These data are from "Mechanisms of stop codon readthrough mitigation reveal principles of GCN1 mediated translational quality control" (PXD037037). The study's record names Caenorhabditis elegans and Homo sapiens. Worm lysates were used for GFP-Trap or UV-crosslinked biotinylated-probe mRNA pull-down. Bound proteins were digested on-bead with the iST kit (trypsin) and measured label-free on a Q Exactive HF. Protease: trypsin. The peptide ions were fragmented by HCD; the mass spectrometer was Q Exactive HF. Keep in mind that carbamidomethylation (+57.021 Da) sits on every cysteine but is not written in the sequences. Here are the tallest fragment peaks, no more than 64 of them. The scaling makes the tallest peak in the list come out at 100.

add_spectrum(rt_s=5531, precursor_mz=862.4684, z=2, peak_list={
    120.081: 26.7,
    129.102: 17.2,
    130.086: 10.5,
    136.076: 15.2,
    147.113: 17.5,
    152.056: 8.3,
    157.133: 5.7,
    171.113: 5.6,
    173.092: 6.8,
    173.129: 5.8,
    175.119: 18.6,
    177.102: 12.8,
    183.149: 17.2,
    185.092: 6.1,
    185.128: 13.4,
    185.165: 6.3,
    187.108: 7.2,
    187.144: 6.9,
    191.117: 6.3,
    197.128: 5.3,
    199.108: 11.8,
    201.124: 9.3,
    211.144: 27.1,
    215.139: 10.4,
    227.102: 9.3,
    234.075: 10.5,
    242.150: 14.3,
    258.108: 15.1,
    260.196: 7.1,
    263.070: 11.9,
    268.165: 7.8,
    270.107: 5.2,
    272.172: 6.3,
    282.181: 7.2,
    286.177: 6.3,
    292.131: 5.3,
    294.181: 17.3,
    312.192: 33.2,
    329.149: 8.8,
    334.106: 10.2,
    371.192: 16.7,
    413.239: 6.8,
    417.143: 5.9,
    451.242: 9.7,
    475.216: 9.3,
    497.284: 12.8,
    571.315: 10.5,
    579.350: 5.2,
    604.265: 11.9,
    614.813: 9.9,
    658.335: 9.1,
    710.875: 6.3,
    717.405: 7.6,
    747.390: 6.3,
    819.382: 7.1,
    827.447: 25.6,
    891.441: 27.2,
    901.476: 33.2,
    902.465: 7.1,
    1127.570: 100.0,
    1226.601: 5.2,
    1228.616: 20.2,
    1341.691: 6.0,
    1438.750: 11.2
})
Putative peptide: LATPLTPEPSSGTVTPR [confident]
Monoisotopic mass: 1722.9152 Da | Backbone bonds with an ion: 8 of 16 | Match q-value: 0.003 | Species: Caenorhabditis elegans | Measured neutral mass: 1722.922 Da
Assignments:
- 1127.570: y11
- 312.192: int(TPL)
- 901.476: y9
- 1228.616: y12
- 175.119: y1
- 294.181: int(TPL-H2O)
- 185.128: b2
- 1438.750: y14
- 614.813: y12++
- 451.242: y9++
- 268.165: b3-H2O
- 413.239: int(TPLT)
- 272.172: y2
- 286.177: b3
- 710.875: y14-H2O++
- 1341.691: y13
- 157.133: a2
- 579.350: b6-H2O